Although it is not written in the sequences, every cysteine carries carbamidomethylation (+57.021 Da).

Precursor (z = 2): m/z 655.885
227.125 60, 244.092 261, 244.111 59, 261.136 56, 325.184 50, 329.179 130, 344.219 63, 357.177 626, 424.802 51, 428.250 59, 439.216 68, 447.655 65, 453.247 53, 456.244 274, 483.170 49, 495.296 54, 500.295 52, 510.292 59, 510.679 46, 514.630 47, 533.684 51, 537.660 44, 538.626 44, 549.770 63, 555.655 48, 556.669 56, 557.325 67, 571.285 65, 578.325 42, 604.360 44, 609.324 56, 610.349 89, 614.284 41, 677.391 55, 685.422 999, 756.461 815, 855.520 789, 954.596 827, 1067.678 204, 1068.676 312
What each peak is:
mz,ion
685.422,y7
756.461,y8
855.520,y9
954.596,y10
1067.678,y11
244.092,b2
357.177,b3
456.244,b4
344.219,y3-NH3
439.216,b4-NH3
609.324,b6-NH3
329.179,a3
428.250,a4
325.184,internal PAGV
Suggested sequence: NELVVAPAGVTLK - highly likely, 90%
PTMs: none | Formula: C59H103N15O18 | Monoisotopic mass: 1309.7606 Da | Matched intensity: 76% | Cleavages seen: 5 of 12 | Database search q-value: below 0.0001 | Protein match: Inosine-5'-monophosphate dehydrogenase 1 (IMPDH1, A0JNA3) | Protein positions: 183-195 | Residues the ladder does not order: N1-E2, P7-K13

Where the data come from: Biological source: Bos taurus. For digestion, trypsin was used. Acquisition was done on timsTOF Pro.